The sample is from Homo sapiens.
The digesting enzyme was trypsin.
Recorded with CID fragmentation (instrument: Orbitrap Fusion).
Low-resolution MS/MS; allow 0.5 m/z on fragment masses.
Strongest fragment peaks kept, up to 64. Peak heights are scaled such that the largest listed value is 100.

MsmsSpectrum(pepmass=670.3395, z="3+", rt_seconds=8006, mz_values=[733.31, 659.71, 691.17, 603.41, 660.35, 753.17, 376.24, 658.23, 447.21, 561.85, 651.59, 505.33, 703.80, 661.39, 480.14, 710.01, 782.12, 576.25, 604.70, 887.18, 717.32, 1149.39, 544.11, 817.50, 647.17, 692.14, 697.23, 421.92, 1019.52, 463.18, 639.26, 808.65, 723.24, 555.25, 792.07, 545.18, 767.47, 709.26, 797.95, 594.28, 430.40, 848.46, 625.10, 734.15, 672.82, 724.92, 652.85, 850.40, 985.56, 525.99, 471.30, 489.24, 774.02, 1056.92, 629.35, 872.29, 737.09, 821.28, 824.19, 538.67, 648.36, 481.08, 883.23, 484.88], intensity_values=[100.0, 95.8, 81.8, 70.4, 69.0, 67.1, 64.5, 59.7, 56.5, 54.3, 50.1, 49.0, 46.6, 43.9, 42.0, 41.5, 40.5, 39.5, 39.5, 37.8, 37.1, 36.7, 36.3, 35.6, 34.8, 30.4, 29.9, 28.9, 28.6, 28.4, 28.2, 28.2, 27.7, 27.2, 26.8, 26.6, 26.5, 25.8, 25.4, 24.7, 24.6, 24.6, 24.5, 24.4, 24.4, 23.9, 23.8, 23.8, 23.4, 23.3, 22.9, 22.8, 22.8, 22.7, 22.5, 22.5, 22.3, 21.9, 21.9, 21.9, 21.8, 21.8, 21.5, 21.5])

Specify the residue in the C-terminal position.
Residue: lysine (K).

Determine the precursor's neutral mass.
(m/z − 1.00728) × 3 = 2007.997 Da.

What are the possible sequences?
DSPDEFPVYVGINEAK(tmt)
Match confidence: confident, 99%

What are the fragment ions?
y1 at 376.24; y2 at 447.21; b5 at 544.11; y8^2+ at 561.85; y3 at 576.25; y10^2+ at 659.71; b6 at 691.17; b6 iso1 at 692.14; b13^2+ at 717.32; y11^2+ at 733.31; b14^2+ at 782.12; y12^2+ at 797.95; b15^2+ at 817.50; b10 at 1149.39

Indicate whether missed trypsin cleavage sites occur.
None.

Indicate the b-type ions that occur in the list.
b5, b6, b10, b13, b14 and b15.

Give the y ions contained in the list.
y1, y2, y3, y8, y10, y11 and y12.

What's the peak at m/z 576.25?
The ion y3 gives the peak at m/z 576.25; it corresponds to the last 3 residues (EAK), charge 1+.